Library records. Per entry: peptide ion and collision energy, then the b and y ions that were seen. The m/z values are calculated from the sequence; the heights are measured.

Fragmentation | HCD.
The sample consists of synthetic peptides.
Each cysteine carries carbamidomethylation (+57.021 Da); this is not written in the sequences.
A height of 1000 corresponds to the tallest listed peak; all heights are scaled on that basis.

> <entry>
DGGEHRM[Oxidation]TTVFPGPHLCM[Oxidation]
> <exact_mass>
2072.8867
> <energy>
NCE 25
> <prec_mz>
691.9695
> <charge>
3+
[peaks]
166.053|50 y1
326.084|144 y2
414.181|362 y7²⁺
439.168|36 y3
450.685|42 b8²⁺
487.715|196 y8²⁺
501.209|284 b9²⁺
537.249|50 y9²⁺
550.743|646 b10²⁺
624.277|947 b11²⁺
730.301|113 y6
818.370|145 b15²⁺
827.354|1000 y7
874.912|46 b16²⁺
974.422|293 y8
1073.491|46 y9
1100.479|129 b10
1247.547|118 b11
$$$$

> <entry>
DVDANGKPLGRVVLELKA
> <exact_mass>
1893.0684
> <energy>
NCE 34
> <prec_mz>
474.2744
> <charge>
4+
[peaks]
215.103|525 b2
218.150|613 y2
330.130|87 b3
331.234|296 y3
398.924|161 y11³⁺
460.277|44 y4
460.629|45 y13³⁺
492.814|59 y9²⁺
498.644|250 y14³⁺
522.323|274 y15³⁺
549.356|58 y10²⁺
560.665|1000 y16³⁺
573.361|46 y5
593.688|21 y17³⁺
597.882|838 y11²⁺
602.348|35 b17³⁺
690.440|146 y13²⁺
747.462|107 y14²⁺
782.428|22 b15²⁺
984.620|21 y9
1194.757|34 y11
$$$$

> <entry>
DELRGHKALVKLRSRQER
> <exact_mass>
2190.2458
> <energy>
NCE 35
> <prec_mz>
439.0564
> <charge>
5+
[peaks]
175.119|151 y1
245.077|82 b2
257.635|3 b4²⁺
294.664|5 y4²⁺
304.162|12 y2
315.518|8 y7³⁺
338.180|24 y5²⁺
354.675|40 b6²⁺
358.161|3 b3
358.216|18 y8³⁺
391.239|85 y9³⁺
418.722|163 b7²⁺
428.933|329 y10³⁺
452.613|1000 y11³⁺
454.241|46 b8²⁺
472.773|23 y7²⁺
495.311|212 y12³⁺
510.783|11 b9²⁺
514.262|19 b4
535.318|5 b14³⁺
536.820|45 y8²⁺
540.997|5 y13³⁺
560.004|17 y14³⁺
571.283|22 b5
586.355|52 y9²⁺
642.897|40 y10²⁺
678.415|42 y11²⁺
708.342|53 b6
742.463|6 y12²⁺
$$$$

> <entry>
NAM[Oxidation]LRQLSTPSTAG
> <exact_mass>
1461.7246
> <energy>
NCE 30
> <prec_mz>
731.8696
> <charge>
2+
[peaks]
147.076|62 y2
186.087|37 b2
248.124|121 y3
333.123|60 b3
335.156|35 y4
422.229|47 b7²⁺
432.209|683 y5
516.269|52 b9²⁺
533.257|69 y6
564.795|23 b10²⁺
602.308|56 b5
639.330|22 y12²⁺
658.835|30 b12²⁺
730.366|69 b6
843.451|264 b7
930.483|218 b8
1017.532|33 y10
1031.530|1000 b9
1130.616|34 y11
1215.615|83 b11
$$$$

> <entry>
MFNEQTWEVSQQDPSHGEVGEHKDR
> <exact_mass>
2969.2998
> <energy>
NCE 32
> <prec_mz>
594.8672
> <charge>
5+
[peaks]
175.119|208 y1
278.154|108 y4²⁺
279.116|83 b2
290.146|42 y2
371.186|59 y6²⁺
388.523|25 y10³⁺
393.159|90 b3
417.534|29 y11³⁺
418.241|65 y3
420.720|67 y7²⁺
449.885|216 y12³⁺
488.227|68 y13³⁺
513.752|114 y9²⁺
522.202|119 b4
555.300|110 y4
573.600|35 y15³⁺
582.281|221 y10²⁺
602.610|248 y16³⁺
625.797|144 y11²⁺
635.633|78 y17³⁺
650.260|82 b5
674.324|1000 y12²⁺
684.342|36 y5
731.837|299 y13²⁺
741.364|183 y6
751.308|135 b6
795.866|207 y14²⁺
840.432|87 y7
903.412|328 y16²⁺
937.387|50 b7
952.946|44 y17²⁺
969.475|43 y8
1026.496|140 y9
1066.430|52 b8
1347.640|47 y12
$$$$

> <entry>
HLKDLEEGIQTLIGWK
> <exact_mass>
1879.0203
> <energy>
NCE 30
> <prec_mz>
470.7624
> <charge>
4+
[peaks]
147.113|253 y1
251.150|69 b2
252.152|51 y4²⁺
333.192|190 y2
390.214|671 y3
461.735|241 b8²⁺
503.298|1000 y4
518.277|410 b9²⁺
582.306|208 b10²⁺
616.382|87 y5
632.830|55 b11²⁺
689.372|307 b12²⁺
717.429|208 y6
922.463|88 b8
$$$$

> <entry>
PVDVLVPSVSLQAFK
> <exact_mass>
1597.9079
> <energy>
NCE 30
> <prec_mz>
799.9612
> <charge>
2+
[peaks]
147.113|64 y1
197.128|102 b2
312.155|300 b3
411.224|234 b4
493.277|42 y4
524.308|246 b5
623.376|152 b6
693.393|39 y6
976.546|1000 y9
1075.615|276 y10
1188.699|116 y11
1402.794|130 y13
$$$$

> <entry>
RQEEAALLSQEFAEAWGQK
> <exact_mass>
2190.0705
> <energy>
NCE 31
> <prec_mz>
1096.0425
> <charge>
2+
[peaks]
147.113|252 y1
275.171|163 y2
285.167|57 b2
332.193|1000 y3
414.210|143 b3
499.767|39 b9²⁺
518.272|832 y4
543.252|198 b4
563.796|34 b10²⁺
589.309|638 y5
597.283|13 y10²⁺
614.289|137 b5
628.318|318 b11²⁺
685.326|283 b6
701.852|65 b12²⁺
718.352|249 y6
737.370|87 b13²⁺
789.389|230 y7
789.402|230 y14²⁺
798.410|510 b7
801.892|68 b14²⁺
837.410|43 b15²⁺
911.495|724 b8
930.450|64 b16²⁺
936.457|177 y8
958.961|42 b17²⁺
998.527|204 b9
1022.990|37 b18²⁺
1065.500|113 y9
1126.585|197 b10
1193.559|49 y10
1255.628|367 b11
1280.591|206 y11
1393.675|85 y12
1402.696|184 b12
1473.733|173 b13
1506.759|51 y13
1577.796|15 y14
1602.776|462 b14
1648.833|32 y15
1673.813|412 b15
1859.892|199 b16
1916.914|102 b17
$$$$

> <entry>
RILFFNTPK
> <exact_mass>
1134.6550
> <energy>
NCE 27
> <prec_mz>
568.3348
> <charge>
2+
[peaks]
147.113|58 y1
244.166|1000 y2
270.192|14 b2
339.210|9 b5²⁺
345.213|95 y3
383.277|42 b3
396.232|18 b6²⁺
446.756|66 b7²⁺
459.256|20 y4
495.282|9 b8²⁺
530.345|74 b4
606.325|24 y5
677.413|54 b5
753.393|13 y6
791.456|106 b6
866.477|14 y7
892.504|352 b7
979.561|28 y8
989.557|5 b8
$$$$

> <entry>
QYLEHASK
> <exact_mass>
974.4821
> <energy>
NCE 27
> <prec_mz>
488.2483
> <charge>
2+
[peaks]
147.113|758 y1
234.145|244 y2
292.129|224 b2
305.182|269 y3
342.687|274 y6²⁺
442.241|642 y4
571.283|786 y5
684.367|1000 y6
847.431|297 y7
$$$$